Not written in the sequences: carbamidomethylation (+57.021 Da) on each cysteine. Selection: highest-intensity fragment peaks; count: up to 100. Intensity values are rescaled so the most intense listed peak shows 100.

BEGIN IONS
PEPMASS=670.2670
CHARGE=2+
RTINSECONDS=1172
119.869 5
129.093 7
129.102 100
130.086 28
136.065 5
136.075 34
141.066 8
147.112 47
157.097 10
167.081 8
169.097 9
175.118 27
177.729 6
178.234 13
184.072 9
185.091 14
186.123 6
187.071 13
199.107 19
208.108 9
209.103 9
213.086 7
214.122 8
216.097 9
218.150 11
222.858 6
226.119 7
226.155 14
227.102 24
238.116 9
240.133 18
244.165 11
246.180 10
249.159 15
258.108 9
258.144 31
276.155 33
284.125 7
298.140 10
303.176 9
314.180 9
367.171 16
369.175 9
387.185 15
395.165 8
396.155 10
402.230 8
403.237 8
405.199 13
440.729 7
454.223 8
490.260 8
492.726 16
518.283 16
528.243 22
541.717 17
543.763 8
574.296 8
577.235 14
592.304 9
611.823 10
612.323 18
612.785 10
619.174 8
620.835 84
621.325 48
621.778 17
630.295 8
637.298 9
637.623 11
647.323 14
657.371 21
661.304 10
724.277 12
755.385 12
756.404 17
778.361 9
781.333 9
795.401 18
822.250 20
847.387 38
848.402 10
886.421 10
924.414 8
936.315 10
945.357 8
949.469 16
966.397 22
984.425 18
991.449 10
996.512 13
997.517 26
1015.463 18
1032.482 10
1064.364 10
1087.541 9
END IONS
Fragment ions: y1 +K 147.112, y2 +E 276.155, y3 +E 405.199, y4 +L 518.283, y5 +E 647.323, y6 +M 778.361, y7 +S[+79.9663] 945.357, y8 2+ +H 541.717, y9 2+ +A 577.235, b2 +AD 187.071, b3 +A 258.108, b4 +H 395.165, b7 +S[+79.9663]ME 822.250, b9 +LE 1064.364, y1-H2O 129.102, y1-NH3 130.086, y2-H2O 258.144, y3-H2O 387.185, y5-NH3 630.295, y7-H3PO4 847.387, y8-H3PO4 2+ 492.726, y9-H3PO4 2+ 528.243, b7-H3PO4 724.277, b9-H3PO4 966.397, a4 367.171
Ranked matches:
  ADAHS[+79.9663]MELEEK 0.99
Modified residues: phosphorylation on S5
Molecular formula: C51H83N14O24PS
Bond coverage: 9 of 10
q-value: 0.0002
Protein: Secretogranin-1 (Chgb, P16014)
Residues: 216-226
Species: Mus musculus
Measured neutral mass: 1338.519 Da

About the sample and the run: The origin of the sample is Mus musculus. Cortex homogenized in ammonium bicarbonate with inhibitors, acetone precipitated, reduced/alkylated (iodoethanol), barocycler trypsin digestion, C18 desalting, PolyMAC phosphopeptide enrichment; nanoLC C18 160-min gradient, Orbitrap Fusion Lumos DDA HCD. Sample details: strain: C57; material: sensorimotor cortex homogenate; treatment: alpha-synuclein preformed fibrils; time: 3 months post-injection; extract: phosphopeptide enrichment (PolyMAC). enzyme=trypsin. MS/MS on Orbitrap Fusion Lumos, fragmentation by HCD.